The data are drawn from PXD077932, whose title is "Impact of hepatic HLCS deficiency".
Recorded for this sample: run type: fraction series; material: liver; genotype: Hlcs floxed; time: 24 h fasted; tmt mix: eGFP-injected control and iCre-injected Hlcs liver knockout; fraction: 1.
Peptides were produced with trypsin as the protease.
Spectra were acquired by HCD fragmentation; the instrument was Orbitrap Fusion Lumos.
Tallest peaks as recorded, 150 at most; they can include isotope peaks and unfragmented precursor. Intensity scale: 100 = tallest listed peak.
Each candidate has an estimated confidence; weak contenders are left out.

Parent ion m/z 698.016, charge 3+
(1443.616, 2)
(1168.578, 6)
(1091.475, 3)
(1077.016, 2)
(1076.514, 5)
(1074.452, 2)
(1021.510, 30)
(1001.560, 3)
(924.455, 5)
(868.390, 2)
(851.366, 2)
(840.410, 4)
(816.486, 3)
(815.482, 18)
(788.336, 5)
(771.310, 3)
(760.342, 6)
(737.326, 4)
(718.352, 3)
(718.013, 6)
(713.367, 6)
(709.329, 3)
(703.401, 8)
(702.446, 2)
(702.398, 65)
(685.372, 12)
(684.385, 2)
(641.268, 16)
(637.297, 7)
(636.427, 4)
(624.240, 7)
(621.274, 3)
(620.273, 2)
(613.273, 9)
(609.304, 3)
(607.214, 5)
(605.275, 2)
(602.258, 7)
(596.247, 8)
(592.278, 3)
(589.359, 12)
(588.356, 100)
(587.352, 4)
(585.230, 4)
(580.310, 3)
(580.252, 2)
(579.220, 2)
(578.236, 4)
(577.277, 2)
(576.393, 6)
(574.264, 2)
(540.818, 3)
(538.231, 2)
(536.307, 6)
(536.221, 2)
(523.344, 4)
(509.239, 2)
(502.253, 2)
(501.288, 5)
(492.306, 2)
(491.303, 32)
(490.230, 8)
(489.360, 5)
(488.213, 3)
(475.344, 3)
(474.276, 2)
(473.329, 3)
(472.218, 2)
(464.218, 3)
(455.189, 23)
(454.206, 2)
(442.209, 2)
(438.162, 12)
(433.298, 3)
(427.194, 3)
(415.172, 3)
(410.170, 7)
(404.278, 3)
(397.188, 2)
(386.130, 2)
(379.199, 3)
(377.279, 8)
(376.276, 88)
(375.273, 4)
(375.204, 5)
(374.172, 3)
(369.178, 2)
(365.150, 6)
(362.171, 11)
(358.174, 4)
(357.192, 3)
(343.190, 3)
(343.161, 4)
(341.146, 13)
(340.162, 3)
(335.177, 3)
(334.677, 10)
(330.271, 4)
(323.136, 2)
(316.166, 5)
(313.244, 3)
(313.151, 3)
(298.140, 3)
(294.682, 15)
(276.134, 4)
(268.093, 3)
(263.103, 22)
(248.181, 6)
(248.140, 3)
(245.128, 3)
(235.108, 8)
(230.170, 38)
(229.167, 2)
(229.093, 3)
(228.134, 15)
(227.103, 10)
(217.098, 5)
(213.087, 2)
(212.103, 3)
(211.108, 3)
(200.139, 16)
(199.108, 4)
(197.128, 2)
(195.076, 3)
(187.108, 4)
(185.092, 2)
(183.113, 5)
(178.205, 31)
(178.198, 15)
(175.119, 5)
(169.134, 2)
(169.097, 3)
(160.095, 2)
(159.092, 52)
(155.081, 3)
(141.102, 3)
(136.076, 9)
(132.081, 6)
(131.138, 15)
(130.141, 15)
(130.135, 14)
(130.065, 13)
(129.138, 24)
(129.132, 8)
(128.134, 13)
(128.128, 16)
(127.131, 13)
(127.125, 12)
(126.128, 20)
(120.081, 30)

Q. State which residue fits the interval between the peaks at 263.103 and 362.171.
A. The gap amounts to 99.068; the matching residue is valine (V) at residue mass 99.068.

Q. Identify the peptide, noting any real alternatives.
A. FDVQFPENNWINPDK[+229.1629] (very high)

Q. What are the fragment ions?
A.
376.276 y1
491.303 y2
588.356 y3
294.682 y3++
702.398 y4
815.482 y5
1001.560 y6
501.288 y6++
263.103 b2
362.171 b3
490.230 b4
637.297 b5
1091.475 b9
474.276 y2-NH3
684.385 y4-H2O
685.372 y4-NH3
343.190 y4-NH3++
472.218 b4-H2O
620.273 b5-NH3
1074.452 b9-NH3
235.108 a2
609.304 a5
185.092 internal PD-CO
199.108 internal PE-CO
200.139 internal VQ-CO
212.103 internal NP
213.087 internal PD
227.103 internal PE
228.134 internal VQ
229.093 internal NN
245.128 internal FP
248.140 internal QF-CO
276.134 internal QF
323.136 internal PEN-H2O
341.146 internal PEN
343.161 internal DVQ
374.172 internal FPE
375.204 internal VQF
415.172 internal NNW
455.189 internal PENN
488.213 internal FPEN
641.268 internal PENNW
120.081 imm. F
159.092 imm. W
230.170 cleaved tag
126.128 reporter
127.125 reporter
127.131 reporter
128.128 reporter
128.134 reporter
129.132 reporter
129.138 reporter
130.135 reporter
130.141 reporter
131.138 reporter
160.095 imm. W 13C
377.279 y1 13C
492.306 y2 13C
589.359 y3 13C
703.401 y4 13C
816.486 y5 13C

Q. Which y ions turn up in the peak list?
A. y1, y2, y3, y4, y5 and y6.

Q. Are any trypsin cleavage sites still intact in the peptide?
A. No missed sites.

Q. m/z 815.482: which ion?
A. At m/z 815.482: y5, corresponding to the last 5 residues (INPDK), charge 1+.

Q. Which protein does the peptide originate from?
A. DnaJ homolog subfamily A member 2 (Dnaja2, Q9QYJ0), residues 333 to 347.